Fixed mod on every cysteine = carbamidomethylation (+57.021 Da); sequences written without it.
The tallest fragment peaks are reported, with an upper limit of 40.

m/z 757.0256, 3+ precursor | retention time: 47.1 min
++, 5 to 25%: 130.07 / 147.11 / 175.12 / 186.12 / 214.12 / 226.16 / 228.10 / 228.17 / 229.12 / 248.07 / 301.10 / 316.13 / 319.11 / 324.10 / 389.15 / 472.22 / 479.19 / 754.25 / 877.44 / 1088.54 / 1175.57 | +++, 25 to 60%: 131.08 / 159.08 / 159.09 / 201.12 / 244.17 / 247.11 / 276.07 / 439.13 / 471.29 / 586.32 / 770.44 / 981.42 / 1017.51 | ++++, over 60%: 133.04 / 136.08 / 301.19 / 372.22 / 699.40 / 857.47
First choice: VKWEYCDISACSALDVAGPK
Chance of being right: 0.99
Chemical formula: C99H153N25O32S2
Calculated mass: 2268.0555 Da
Share of listed intensity explained: 88%
Backbone bonds with an ion: 14 of 19
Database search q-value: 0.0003
Protein match: Factor VII-activating protease (HABP2, A0A5F5PJC3)
Protein positions: 225-244
Protein's organism: Equus caballus
Measured neutral mass: 2268.055 Da
Residues whose order the peaks leave open: V1-K2, W3-D7
Peak assignments:
- SA-28 internal, 131.08
- imm. C(cam), 133.04
- imm. Y, 136.08
- y1, 147.11
- SA internal, 159.08
- imm. W, 159.09
- IS internal, 201.12
- y2-18, 226.16
- b2, 228.17
- DI internal, 229.12
- y2, 244.17
- CS internal, 248.07
- CD internal, 276.07
- SAC-18 internal, 301.10
- y3, 301.19
- WE internal, 316.13
- SAC internal, 319.11
- YC internal, 324.10
- y4, 372.22
- CDI internal, 389.15
- YCD internal, 439.13
- y5, 471.29
- WEY internal, 479.19
- y6, 586.32
- y7, 699.40
- y8, 770.44
- y9, 857.47
- b7, 981.42
- y10, 1017.51
- y11, 1088.54
- y12, 1175.57

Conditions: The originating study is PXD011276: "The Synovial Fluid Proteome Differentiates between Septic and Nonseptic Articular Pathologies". organism=Equus caballus. Experimental condition: material: synovial fluid; health: osteoarthritis; extract: ProteoMiner low-abundance protein enrichment, on-bead tryptic digest. Cleaved with trypsin. The experiment used Q Exactive as its mass spectrometer.